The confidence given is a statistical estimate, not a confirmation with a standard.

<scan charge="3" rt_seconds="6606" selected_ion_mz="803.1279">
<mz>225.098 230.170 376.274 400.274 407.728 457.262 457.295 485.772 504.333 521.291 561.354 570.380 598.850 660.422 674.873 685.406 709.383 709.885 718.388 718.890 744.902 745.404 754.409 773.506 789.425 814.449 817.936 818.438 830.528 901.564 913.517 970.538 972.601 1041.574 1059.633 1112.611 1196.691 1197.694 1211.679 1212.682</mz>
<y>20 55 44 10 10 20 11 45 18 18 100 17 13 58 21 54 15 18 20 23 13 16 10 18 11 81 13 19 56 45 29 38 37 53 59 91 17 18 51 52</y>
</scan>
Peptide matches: {"(tmt)-GLGLDEVGAAVHSAAGLVGQK(tmt)": "99%"}
Theoretical neutral mass: 2406.3637 Da; Error: -0.7 ppm; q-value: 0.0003; Protein match: RuvB-like helicase 1 (pont, Q9VH07); Taxon: Drosophila melanogaster; Order taken from the database: G1-L2
Assignments:
- 225.098: int. HS
- 230.170: whole tag
- 376.274: y1+
- 400.274: b2+
- 457.295: b3+
- 504.333: y2+
- 561.354: y3+
- 570.380: b4+
- 598.850: y10++
- 660.422: y4+
- 674.873: b12++
- 685.406: b5+
- 709.383: b13-H2O++
- 709.885: b13-H2O++ 13C
- 718.388: b13++
- 718.890: b13++ 13C
- 744.902: b14-H2O++
- 745.404: b14-H2O++ 13C
- 773.506: y5+
- 789.425: b15++
- 814.449: b6+
- 817.936: b16++
- 818.438: b16++ 13C
- 830.528: y6+
- 901.564: y7+
- 913.517: b7+
- 970.538: b8+
- 972.601: y8+
- 1041.574: b9+
- 1059.633: y9+
- 1112.611: b10+
- 1196.691: y10+
- 1197.694: y10+ 13C
- 1211.679: b11+
- 1212.682: b11+ 13C

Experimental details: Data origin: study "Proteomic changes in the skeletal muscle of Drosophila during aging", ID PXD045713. Sample from Drosophila melanogaster. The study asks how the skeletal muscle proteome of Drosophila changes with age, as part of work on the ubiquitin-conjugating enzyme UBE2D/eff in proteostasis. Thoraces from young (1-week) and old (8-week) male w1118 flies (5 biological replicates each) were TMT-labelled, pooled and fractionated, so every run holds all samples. Sample details: run type: fraction series; strain: w1118; material: thorax (skeletal muscle), male; mixed conditions: age 1 week and 8 weeks; fraction: 3. Peptides were produced with trypsin as the protease. Fragment spectra were generated by HCD and measured on Orbitrap Fusion.